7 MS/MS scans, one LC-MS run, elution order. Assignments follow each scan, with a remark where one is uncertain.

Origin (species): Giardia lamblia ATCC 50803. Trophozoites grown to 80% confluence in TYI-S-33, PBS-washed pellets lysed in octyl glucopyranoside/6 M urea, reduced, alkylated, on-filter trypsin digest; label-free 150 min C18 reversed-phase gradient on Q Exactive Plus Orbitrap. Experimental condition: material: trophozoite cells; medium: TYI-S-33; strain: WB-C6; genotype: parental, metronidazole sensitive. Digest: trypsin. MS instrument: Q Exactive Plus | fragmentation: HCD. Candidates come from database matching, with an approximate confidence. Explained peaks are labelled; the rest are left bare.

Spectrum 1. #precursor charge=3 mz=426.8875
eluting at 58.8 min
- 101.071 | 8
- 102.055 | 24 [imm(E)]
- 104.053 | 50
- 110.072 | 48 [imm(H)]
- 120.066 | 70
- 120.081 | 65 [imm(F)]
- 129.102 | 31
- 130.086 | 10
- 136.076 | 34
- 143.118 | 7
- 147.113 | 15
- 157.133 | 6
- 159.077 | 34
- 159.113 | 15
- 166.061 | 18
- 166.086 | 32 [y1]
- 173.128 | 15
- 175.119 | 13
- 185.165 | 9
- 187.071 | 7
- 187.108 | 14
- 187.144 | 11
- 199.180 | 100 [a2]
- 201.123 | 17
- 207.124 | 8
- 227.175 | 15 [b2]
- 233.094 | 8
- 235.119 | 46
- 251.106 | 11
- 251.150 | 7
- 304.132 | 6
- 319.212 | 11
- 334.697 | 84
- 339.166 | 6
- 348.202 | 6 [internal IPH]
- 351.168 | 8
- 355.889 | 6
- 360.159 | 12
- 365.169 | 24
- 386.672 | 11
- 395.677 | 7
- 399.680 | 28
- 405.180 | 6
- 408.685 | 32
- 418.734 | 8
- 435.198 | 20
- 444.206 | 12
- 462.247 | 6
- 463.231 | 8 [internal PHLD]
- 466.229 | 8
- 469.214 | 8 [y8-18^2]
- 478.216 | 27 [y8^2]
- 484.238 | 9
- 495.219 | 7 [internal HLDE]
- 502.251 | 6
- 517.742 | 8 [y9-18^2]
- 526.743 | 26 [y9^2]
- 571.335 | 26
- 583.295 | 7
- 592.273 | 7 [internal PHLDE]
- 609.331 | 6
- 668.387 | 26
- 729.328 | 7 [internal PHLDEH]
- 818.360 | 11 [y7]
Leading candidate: IIPHLDEHSAF
Confidence: more likely than not

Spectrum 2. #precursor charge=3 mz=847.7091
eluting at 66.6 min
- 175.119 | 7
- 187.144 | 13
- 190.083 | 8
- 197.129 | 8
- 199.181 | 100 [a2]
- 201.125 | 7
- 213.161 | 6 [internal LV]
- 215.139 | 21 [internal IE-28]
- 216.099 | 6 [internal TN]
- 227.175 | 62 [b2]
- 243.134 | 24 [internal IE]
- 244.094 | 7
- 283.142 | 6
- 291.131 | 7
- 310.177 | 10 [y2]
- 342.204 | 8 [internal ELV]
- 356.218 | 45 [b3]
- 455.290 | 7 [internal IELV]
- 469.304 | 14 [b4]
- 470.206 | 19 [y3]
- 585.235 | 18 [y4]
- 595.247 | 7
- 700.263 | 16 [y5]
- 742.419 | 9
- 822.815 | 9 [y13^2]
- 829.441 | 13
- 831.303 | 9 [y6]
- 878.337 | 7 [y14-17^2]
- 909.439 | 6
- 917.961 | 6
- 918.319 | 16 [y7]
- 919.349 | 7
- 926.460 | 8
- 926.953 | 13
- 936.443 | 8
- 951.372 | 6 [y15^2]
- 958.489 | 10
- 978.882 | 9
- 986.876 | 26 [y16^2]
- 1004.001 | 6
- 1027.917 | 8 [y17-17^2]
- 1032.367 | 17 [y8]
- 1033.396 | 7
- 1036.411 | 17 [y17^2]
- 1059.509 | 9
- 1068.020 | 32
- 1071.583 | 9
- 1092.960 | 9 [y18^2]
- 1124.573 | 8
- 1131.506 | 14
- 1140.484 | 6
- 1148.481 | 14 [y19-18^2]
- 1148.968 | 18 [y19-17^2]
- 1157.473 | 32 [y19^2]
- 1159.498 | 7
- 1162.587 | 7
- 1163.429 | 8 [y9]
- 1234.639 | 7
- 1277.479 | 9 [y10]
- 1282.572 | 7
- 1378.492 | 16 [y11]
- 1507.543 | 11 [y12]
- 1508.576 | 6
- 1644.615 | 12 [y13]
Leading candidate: IIELVAEQHETNMNSMDDC(cam)YK picked at isotope +1
Confidence: almost certain

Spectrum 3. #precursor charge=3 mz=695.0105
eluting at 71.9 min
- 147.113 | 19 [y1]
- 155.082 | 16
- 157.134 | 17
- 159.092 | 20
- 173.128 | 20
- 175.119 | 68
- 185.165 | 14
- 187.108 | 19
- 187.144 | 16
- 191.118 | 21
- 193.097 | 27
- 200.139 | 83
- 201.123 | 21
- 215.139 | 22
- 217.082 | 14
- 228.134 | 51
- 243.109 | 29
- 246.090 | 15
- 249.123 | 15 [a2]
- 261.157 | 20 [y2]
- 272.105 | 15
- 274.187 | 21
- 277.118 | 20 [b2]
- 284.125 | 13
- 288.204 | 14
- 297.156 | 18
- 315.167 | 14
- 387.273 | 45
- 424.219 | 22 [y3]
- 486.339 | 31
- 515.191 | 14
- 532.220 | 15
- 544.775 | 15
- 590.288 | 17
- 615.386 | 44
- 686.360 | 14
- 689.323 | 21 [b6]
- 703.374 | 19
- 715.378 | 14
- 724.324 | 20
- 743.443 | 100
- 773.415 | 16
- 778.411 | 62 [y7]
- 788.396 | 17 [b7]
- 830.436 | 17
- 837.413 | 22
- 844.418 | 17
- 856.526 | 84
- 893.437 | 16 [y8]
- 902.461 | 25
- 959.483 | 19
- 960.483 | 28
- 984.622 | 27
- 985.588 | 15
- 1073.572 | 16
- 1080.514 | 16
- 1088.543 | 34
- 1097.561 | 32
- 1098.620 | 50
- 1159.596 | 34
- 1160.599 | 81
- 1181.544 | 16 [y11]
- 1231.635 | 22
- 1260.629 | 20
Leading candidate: FENQVAVLSSNDPSGLYNK picked at isotope +1
Confidence: highly likely

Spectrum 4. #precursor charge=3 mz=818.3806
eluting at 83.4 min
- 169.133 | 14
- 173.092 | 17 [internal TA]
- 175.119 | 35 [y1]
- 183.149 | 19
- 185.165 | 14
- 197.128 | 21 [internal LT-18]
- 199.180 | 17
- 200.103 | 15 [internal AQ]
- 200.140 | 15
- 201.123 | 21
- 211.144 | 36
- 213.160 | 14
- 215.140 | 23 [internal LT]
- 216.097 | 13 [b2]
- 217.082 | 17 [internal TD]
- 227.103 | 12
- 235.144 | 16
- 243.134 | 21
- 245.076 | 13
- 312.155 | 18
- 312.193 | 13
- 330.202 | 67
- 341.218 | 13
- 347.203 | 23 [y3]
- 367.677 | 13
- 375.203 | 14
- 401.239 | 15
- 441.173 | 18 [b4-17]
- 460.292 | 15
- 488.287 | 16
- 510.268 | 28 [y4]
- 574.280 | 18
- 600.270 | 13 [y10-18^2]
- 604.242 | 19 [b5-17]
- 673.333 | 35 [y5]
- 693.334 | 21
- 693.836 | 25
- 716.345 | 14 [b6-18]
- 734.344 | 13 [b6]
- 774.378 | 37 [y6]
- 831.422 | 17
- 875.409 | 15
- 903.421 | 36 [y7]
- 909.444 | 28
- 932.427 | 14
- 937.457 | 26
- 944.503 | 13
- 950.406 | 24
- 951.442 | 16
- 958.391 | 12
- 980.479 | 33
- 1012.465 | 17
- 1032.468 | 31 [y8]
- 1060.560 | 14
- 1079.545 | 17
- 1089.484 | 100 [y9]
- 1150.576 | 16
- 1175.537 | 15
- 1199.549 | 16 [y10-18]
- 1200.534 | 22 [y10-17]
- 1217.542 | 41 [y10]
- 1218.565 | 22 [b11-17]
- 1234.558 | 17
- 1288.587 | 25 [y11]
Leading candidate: QSNQYLTDLTAQGEETYYTAR picked at isotope +1
Confidence: almost certain

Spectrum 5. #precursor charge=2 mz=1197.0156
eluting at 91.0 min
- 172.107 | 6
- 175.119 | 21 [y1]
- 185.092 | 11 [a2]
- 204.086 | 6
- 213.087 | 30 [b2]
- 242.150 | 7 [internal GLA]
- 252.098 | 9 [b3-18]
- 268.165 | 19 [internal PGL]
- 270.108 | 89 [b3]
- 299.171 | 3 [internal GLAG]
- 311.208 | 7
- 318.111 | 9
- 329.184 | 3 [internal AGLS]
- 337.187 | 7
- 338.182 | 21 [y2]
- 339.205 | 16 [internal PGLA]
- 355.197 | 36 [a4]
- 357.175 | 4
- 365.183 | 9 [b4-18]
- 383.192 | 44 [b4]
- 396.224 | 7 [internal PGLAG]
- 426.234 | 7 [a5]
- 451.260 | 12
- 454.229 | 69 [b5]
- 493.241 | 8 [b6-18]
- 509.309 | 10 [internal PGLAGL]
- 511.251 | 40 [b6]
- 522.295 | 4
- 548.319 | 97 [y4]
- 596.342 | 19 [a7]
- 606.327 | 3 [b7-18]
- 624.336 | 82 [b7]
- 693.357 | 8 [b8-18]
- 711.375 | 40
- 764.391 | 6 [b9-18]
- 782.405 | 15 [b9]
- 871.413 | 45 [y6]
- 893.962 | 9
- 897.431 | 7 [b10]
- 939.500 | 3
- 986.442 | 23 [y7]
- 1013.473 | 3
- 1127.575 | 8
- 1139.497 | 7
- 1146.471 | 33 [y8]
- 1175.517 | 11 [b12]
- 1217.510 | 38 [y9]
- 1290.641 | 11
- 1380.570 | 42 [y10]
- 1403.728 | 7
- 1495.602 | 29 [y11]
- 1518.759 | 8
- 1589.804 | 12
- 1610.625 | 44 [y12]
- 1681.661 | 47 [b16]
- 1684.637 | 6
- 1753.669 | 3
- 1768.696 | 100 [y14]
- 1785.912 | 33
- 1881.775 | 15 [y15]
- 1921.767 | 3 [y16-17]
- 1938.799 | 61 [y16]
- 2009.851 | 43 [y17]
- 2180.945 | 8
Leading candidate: DPGLAGLSADDYAC(cam)DC(cam)YPIYR picked at isotope +1
Confidence: almost certain

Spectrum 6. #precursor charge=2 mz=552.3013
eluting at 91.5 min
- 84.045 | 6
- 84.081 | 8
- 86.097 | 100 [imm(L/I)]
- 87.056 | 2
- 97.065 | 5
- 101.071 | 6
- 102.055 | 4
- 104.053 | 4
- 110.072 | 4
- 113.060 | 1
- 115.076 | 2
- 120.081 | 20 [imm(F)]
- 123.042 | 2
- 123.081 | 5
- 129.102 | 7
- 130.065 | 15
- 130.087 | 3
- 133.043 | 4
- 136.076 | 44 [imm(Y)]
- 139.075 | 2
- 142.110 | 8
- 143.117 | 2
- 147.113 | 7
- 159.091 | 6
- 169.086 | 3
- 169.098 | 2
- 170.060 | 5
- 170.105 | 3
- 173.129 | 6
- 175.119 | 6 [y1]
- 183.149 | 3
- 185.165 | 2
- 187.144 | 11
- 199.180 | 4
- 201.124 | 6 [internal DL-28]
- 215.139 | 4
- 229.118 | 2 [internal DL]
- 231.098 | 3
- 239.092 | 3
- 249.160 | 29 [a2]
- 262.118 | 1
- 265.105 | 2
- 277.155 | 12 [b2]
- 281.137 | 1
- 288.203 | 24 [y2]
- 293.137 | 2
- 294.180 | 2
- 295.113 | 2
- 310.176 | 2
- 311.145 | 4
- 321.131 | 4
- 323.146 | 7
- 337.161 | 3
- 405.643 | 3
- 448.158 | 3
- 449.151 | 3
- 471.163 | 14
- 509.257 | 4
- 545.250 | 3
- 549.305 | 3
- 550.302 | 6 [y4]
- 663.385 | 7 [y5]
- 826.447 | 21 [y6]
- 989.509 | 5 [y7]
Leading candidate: IYYLFDLR picked at isotope +1
Confidence: almost certain

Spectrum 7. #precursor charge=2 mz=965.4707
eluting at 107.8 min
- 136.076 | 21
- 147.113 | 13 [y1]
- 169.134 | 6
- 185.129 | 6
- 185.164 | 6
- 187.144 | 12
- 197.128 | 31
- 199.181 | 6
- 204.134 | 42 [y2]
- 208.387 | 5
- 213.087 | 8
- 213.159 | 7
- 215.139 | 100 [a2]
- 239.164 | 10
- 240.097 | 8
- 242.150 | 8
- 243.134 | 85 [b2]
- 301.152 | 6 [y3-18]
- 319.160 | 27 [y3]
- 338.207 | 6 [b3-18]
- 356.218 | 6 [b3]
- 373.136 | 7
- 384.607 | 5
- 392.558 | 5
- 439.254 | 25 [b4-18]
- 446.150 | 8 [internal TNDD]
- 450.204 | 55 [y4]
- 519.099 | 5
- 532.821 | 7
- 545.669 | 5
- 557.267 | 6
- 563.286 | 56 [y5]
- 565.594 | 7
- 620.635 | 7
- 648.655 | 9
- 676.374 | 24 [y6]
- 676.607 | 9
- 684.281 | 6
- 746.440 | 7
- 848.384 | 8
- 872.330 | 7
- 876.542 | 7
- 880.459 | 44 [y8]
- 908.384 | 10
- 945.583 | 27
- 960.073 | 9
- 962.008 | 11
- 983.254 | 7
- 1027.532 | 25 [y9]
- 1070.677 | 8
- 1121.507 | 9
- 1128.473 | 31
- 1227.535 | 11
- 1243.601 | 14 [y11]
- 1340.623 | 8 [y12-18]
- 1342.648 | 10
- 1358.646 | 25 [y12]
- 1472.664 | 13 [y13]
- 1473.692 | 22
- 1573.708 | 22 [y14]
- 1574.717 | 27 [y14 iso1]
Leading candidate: ELLTNDDTFGFIIMDGK picked at isotope +1
Confidence: almost certain